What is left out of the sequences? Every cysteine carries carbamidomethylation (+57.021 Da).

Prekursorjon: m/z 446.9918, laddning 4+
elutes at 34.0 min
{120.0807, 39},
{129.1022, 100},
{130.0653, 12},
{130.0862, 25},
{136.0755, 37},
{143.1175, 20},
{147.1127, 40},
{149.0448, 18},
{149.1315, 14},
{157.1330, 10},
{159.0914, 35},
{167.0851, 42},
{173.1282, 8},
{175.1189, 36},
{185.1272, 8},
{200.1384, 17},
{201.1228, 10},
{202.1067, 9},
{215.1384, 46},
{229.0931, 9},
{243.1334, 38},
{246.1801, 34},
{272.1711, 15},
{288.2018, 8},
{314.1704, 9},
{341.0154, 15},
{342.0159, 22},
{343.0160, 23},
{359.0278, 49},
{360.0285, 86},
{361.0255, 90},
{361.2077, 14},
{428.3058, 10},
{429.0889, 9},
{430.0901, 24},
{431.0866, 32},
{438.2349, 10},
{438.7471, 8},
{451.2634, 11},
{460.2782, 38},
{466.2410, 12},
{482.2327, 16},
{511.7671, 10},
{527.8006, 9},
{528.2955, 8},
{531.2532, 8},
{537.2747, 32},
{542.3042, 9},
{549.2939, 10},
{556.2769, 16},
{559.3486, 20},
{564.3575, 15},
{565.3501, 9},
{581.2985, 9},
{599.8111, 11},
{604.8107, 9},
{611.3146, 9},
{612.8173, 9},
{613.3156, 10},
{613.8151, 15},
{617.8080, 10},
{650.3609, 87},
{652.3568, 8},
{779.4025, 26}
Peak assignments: y1+ at 147.11 | y2+ at 246.18 | y3+ at 361.21 | y4+ at 460.28 | y5+ at 559.35 | y15++ at 779.40 | b7+ at 611.31 | b12++ at 613.82 | y1-H2O+ at 129.10 | y1-NH3+ at 130.09 | b6-NH3+ at 537.27 | b11-H2O++ at 511.77 | b12-H2O++ at 604.81 | internal VVD at 314.17 | imm W at 159.09
Candidate: VKDGPGGKEATWVVDVK (prob. 90%)
Formula: C80H129N21O25
Calculated monoisotopic mass: 1783.9468 Da
Explained intensity: 28%
Backbone bonds with an ion: 7 of 16
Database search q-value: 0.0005
Protein: Sterol carrier protein 2 (SCP2, P22307)
Location: 463-479

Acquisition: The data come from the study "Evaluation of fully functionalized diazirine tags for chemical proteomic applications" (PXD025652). Sample species: Homo sapiens. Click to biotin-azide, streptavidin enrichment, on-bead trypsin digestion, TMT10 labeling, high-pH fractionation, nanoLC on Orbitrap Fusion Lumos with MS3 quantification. The peptides result from digestion with trypsin. Data were collected with HCD fragmentation on Orbitrap Fusion Lumos.